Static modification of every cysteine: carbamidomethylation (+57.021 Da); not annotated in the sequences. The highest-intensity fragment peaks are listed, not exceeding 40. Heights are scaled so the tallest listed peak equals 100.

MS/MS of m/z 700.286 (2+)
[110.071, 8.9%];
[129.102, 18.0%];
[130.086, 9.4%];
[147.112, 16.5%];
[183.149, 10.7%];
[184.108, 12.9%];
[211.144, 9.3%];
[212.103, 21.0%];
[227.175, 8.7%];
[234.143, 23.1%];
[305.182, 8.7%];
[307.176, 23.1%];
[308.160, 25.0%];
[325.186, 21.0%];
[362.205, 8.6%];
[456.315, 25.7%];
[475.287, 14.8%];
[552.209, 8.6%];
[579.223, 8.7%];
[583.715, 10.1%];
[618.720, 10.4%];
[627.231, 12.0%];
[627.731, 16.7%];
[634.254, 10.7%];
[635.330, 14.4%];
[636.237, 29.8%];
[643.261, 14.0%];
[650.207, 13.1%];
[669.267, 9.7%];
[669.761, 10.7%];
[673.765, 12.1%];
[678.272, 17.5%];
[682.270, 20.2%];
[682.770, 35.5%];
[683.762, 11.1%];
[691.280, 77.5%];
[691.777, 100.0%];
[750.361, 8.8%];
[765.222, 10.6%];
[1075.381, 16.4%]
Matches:
1. NPLGDDDASATASK plus a calcium ion in place of two protons (+37.947 Da), site not determined 0.90
Observed mass: 1398.557 Da
Fragment annotation:
- prec-NH3(2+), 691.777
- prec-H2O(2+), 691.280
- b3-NH3, 308.160
- b3-H2O, 307.176
- y2, 234.143
- b2, 212.103
- b3, 325.186
- y1-H2O, 129.102
- y1, 147.112
- y11, 1075.381
- y7, 635.330
- y13(2+), 643.261
- b6, 650.207
- a2, 184.108
- y13-H2O(2+), 634.254
- int(PL-CO), 183.149
- y1-NH3, 130.086
- int(PL), 211.144
- y8, 750.361
- y3, 305.182

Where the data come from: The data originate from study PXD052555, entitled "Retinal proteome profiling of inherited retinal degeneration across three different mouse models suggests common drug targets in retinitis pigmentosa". In terms of species, the sample is from Mus musculus. The enzyme used for digestion was trypsin. These are HCD spectra acquired on Q Exactive.